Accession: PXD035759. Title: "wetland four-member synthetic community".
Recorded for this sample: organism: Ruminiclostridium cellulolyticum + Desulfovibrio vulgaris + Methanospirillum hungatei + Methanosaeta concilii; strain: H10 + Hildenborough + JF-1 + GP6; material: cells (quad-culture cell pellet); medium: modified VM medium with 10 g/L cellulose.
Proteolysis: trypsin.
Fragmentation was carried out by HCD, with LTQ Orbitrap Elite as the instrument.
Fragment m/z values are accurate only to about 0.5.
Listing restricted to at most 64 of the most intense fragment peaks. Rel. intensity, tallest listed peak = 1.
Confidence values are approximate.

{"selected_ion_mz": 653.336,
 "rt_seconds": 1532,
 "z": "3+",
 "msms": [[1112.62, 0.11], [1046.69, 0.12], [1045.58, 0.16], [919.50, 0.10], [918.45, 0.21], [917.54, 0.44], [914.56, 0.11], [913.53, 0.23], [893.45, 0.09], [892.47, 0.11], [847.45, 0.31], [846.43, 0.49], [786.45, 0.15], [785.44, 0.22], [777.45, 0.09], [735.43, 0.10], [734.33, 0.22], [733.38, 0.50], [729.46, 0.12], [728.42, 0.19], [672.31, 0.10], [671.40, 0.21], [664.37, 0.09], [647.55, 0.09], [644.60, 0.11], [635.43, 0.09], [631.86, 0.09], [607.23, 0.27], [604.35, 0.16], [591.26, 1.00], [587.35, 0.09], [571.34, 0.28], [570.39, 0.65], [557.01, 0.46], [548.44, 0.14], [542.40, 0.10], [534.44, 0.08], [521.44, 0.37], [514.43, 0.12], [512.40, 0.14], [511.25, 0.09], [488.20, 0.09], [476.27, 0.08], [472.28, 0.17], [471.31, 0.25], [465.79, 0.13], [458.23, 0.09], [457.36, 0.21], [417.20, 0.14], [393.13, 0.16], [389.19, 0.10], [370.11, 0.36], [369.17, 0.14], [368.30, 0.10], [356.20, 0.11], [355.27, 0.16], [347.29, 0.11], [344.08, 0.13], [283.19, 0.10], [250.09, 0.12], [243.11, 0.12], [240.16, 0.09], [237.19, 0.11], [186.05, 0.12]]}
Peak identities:
ion	m/z
a2	243.11
y3	347.29
b9^2+	457.36
b4	471.31
y4	476.27
b10-H2O^2+	512.40
b10^2+	521.44
a5	542.40
b11^2+	557.01
b5	570.39
b5 13C	571.34
y10^2+ or y5-NH3	587.35
y5	604.35
y12^2+	644.60
prec-H2O^3+	647.55
b6	671.40
b6 13C	672.31
b7	728.42
y6	733.38
y6 13C	734.33
b8	785.44
y7	846.43
y7 13C	847.45
b9	913.53
b9 13C	914.56
y8	917.54
y8 13C	918.45
y9	1045.58
y9 13C	1046.69
b11	1112.62
Peptide: RNTVVTGGQQAIEQEAEK [99%]
Chemical formula: C80H136N26O31
Calculated mass: 1956.9865 Da
Explained intensity: 57%
Species: Ruminiclostridium cellulolyticum
Precursor neutral mass: 1956.986 Da